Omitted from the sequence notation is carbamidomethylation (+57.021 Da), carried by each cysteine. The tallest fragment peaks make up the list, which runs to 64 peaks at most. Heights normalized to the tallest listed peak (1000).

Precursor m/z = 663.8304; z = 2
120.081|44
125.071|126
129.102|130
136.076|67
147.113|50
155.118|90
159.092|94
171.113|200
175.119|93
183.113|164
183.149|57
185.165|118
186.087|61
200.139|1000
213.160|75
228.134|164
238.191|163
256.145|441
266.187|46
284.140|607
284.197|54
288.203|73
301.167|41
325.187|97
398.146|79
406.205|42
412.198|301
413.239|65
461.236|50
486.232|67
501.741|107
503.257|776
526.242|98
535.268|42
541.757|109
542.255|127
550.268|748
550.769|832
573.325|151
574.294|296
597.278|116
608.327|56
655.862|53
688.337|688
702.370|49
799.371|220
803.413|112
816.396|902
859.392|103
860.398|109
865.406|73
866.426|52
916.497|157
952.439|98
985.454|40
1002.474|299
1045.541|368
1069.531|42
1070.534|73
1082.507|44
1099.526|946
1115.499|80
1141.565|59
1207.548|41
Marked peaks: 175.119 is y1 +R; 406.205 is y4 +SSG; 503.257 is y5 +P; 574.294 is y6 +A; 688.337 is y7 +N; 816.396 is y8 +Q; 1002.474 is y9 +W; 501.741 is y9++; 1099.526 is y10 +P; 550.268 is y10++; 228.134 is b2 +NL; 325.187 is b3 +P; 486.232 is y5-NH3; 799.371 is y8-NH3; 985.454 is y9-NH3; 1082.507 is y10-NH3; 541.757 is y10-NH3++; 200.139 is a2; 186.087 is int NA; 256.145 is int PW-CO; 284.140 is int PW; 412.198 is int PWQ; 526.242 is int PWQN; 597.278 is int PWQNA; 159.092 is W immonium; 542.255 is y10-NH3++ isotope; 550.769 is y10++ isotope
Hits:
1) NLPWQNAPSSGR [99%]
Monoisotopic mass: 1325.6476 Da
Matched intensity: 73%
Backbone bonds with an ion: 8 of 11
Order not fixed by the main ion series: N1-L2, S9-G11

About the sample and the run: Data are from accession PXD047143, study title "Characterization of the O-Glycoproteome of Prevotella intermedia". Source species: Prevotella intermedia ATCC 25611 = DSM 20706. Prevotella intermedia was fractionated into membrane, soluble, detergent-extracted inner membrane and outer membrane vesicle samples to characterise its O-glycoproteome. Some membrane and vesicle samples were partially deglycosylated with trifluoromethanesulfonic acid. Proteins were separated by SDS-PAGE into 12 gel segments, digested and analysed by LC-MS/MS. The digesting enzyme was trypsin. Mass spectrometer: Orbitrap Fusion Lumos.